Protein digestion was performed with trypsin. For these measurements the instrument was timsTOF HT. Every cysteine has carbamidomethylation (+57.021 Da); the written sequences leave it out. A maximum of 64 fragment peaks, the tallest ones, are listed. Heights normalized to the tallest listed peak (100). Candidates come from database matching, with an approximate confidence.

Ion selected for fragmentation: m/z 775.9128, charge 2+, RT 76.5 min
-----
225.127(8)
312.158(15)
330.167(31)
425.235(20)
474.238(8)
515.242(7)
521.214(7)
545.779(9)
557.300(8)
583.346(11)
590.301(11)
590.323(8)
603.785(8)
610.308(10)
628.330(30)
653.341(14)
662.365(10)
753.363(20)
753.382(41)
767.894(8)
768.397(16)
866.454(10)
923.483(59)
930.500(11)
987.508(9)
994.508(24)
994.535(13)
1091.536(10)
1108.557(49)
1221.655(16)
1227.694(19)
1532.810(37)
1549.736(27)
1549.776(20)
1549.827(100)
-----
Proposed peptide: DLTLNAGLYNLTDK (0.99)
Molecular formula: C68H111N17O24; Calculated mass: 1549.7988 Da; Share of listed intensity explained: 50%; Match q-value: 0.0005; Measured neutral mass: 1549.811 Da
Peak identities: b3-H2O 312.158; b3 330.167; b4-H2O 425.235; y10-H2O^2+ 545.779; b5 557.300; y5 590.323; b6-H2O 610.308; b6 628.330; y12-NH3^2+ 653.341; y6 753.382; y7 866.454; y8 923.483; y9 994.508; y10-NH3 1091.536; y10 1108.557; y11 1221.655